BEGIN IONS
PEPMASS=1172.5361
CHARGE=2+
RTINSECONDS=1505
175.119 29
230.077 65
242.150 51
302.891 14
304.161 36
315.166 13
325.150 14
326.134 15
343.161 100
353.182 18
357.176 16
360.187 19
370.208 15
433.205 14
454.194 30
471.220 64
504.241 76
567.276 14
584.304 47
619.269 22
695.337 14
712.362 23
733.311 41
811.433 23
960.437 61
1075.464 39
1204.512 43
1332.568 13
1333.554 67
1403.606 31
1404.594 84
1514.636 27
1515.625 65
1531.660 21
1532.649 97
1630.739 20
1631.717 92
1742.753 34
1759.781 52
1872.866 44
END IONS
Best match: NDLQLQVQAEQ[Deamidated]DNLNDAEER via the M+1 peak (fairly high)
PTMs: deamidation on Q11
Chemical formula: C94H151N29O41
Organism: Mus musculus
Measured neutral mass: 2343.058 Da (M+1 peak)
Matched peaks: 343.16 is b(3), 1532.65 is y(13), 1631.72 is y(14), 1404.59 is y(12), 504.24 is y(4), 1333.55 is y(11), 230.08 is b(2), 1515.63 is y(13)-NH3, 471.22 is b(4), 960.44 is y(8), 1759.78 is y(15), 242.15 is internal-LQ, 584.30 is b(5), 1872.87 is y(16), 1204.51 is y(10), 733.31 is y(6), 1075.46 is y(9), 304.16 is y(2), 1742.75 is y(15)-NH3, 454.19 is b(4)-NH3, 175.12 is y(1), 1514.64 is y(13)-H2O, 811.43 is b(7), 712.36 is b(6), 619.27 is y(5), 357.18 is internal-DLQ, 326.13 is b(3)-NH3, 370.21 is internal-QLQ, 325.15 is b(3)-H2O, 567.28 is b(5)-NH3, 695.34 is b(6)-NH3, 433.21 is y(3), 315.17 is a(3)

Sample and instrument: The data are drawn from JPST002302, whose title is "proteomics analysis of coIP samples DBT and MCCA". Sample organism: Mus musculus. The sample: treatment: IgG control pull-down. The digestion used trypsin. Instrument: Q Exactive (fragmentation by HCD).